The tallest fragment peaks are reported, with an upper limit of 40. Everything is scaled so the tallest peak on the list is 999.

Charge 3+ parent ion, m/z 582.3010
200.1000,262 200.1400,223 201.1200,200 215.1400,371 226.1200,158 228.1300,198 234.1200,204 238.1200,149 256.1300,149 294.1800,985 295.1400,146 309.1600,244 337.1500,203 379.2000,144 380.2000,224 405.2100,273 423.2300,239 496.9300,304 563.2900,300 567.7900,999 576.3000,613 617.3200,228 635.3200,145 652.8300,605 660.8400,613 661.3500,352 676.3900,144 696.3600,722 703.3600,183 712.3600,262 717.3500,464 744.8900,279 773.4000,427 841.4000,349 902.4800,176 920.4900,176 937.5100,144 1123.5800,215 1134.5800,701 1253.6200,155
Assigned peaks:
294.1800: y2 +FK
423.2300: y3 +E
1134.5800: y9
567.7900: y9^2+
617.3200: y10^2+ +V
660.8400: y11^2+ +S
696.3600: y12^2+ +A
744.8900: y13^2+ +P
496.9300: y13^3+
773.4000: y14^2+ +G
200.1000: b2 +QA
405.2100: y3-H2O
337.1500: b4-NH3
652.8300: b13-H2O^2+
717.3500: b14-H2O^2+
576.3000: precursor-H2O^3+
226.1200: AGP internal
238.1200: PAS-H2O internal
256.1300: PAS internal
712.3600: PLRTED internal
Shortlist:
1) QAGPASVPLRTEDEFK (very high)
Formula: C76H121N21O26 | Calculated mass: 1743.8792 Da | Precursor error: +1.1 ppm | Matched intensity: 67% | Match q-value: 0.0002 | Protein: Protein disulfide-isomerase A3 (Pdia3, P11598) | Location: 131-146 | Species: Rattus norvegicus | Measured neutral mass: 1743.881 Da | Residues the ladder does not order: Q1-A2, P8-D13, F15-K16

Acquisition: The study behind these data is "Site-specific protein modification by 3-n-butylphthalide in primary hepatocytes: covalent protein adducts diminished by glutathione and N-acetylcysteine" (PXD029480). The sample derives from Rattus norvegicus. Protein cleavage by trypsin. Spectrometer: Q Exactive HF-X.